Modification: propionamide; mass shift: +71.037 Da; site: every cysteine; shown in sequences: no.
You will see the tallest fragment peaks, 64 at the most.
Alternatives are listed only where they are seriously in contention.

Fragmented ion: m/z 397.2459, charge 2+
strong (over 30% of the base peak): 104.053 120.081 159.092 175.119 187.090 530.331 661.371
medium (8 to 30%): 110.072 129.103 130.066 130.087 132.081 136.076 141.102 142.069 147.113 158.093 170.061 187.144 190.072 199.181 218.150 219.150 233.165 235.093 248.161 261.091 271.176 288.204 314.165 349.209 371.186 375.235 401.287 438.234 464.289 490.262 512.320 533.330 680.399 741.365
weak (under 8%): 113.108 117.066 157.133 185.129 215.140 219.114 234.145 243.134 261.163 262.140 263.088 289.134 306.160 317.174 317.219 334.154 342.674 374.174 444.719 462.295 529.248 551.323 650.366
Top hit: LFALTTK, confident
Theoretical neutral mass: 792.4745 Da
Bonds covered: 6 of 6
From protein: Uncharacterized protein (PIB30_004320, A0ABU6T3H9)
Location: 12-18
Stretches of unproven order: none
Labelled peaks: immonium F (120.081), a2 (233.165), y5 (533.330), y1-H2O (129.103), y1 (147.113), y3 (349.209), y6 (680.399), y2 (248.161), y1-NH3 (130.087), y4 (462.295), b2 (261.163)

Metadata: Digestion protease: trypsin. Spectra from Q Exactive.